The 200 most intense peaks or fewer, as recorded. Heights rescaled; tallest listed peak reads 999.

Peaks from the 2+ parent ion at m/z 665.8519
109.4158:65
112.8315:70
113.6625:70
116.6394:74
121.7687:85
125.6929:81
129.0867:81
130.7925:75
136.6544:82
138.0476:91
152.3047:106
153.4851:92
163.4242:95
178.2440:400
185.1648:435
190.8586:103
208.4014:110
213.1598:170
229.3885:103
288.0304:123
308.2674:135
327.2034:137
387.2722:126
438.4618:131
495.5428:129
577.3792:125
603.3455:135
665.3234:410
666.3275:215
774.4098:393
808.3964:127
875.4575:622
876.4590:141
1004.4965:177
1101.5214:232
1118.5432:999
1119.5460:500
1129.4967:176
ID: IVNETNGSEIVR
Reliability: confident, 99%
Modified residues: none
Formula: C55H95N17O21
Calculated monoisotopic mass: 1329.6888 Da
Bond coverage: 6 of 11
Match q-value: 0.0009
Neutral mass: 1329.689 Da
Residues the ladder does not order: I1-V2, N6-G7, S8-E9, I10-R12
Fragment annotation:
185.1648  a2
213.1598  b2
327.2034  b3
387.2722  y3
603.3455  y5
774.4098  y7
875.4575  y8
876.4590  y8 M+1
1004.4965  y9
1101.5214  y10-NH3
1118.5432  y10
1119.5460  y10 M+1

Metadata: Peptides were produced with trypsin as the protease.